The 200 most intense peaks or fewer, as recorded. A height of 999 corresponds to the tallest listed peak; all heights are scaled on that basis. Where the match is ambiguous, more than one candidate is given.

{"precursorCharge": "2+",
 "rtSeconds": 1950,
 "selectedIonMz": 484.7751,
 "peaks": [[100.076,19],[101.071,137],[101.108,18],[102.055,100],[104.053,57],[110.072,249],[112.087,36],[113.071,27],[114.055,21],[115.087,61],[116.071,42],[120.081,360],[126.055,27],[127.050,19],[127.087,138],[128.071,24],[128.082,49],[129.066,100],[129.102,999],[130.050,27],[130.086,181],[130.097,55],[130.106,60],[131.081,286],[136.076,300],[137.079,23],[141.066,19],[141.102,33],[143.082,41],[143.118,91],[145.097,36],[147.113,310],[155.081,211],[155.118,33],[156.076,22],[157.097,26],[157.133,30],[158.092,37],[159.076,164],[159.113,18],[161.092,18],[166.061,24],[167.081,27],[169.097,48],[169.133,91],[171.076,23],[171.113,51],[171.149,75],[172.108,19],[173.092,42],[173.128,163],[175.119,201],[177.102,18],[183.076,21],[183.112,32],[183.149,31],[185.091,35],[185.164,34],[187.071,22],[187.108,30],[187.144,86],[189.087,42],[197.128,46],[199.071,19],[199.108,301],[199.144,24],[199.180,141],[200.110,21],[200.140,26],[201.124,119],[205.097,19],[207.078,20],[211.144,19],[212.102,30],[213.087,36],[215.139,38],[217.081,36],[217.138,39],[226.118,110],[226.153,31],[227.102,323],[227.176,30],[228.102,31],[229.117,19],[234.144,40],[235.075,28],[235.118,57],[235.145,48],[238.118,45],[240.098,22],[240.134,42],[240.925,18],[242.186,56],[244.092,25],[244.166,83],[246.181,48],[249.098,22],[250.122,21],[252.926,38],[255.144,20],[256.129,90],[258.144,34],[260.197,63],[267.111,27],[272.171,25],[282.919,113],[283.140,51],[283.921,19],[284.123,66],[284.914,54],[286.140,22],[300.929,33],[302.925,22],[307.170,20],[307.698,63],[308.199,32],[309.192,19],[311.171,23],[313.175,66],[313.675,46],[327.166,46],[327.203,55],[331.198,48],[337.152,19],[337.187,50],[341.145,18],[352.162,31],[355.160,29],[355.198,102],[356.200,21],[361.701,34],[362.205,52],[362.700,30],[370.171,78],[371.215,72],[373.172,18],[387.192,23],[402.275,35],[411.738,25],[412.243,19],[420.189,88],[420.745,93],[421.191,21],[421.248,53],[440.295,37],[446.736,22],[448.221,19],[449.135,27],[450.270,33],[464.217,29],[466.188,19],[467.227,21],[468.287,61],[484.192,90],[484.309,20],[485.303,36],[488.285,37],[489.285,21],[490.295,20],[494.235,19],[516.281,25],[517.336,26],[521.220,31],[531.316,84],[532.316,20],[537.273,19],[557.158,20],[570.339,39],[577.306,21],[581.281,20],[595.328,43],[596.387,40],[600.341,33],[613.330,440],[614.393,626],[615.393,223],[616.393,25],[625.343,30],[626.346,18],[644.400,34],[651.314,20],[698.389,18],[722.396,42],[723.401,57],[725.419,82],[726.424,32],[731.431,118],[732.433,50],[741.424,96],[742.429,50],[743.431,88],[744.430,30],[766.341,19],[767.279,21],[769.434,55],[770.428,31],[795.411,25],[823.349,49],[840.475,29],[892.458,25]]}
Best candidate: AGPEPGTVLK (prob. 99%)
Mods: none
Theoretical neutral mass: 967.5338 Da
Precursor mass error: +1.9 ppm
Intensity explained: 28%
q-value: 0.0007
Measured neutral mass: 967.536 Da
Peaks accounted for: 101.071: a(2), 101.108: immonium K, 102.055: immonium E, 129.066: b(2), 129.102: y(1)-H2O, 130.086: y(1)-NH3, 147.113: y(1), 226.118: b(3), 242.186: y(2)-H2O, 260.197: y(2), 307.698: y(6)++, 308.199: y(6)++ 13C, 327.166: a(4), 337.152: b(4)-H2O, 355.160: b(4), 411.738: y(8)-H2O++, 412.243: y(8)-H2O++ 13C, 420.745: y(8)++, 421.248: y(8)++ 13C, 517.336: y(5), 614.393: y(6), 615.393: y(6) 13C, 616.393: y(6) 13C2, 725.419: y(7)-H2O, 726.424: y(7)-H2O 13C, 743.431: y(7), 744.430: y(7) 13C, 840.475: y(8)

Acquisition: The specimen is from Drosophila melanogaster. Enzyme used for proteolysis: trypsin. Mass spectrometer: Q Exactive. Fragmentation method: HCD.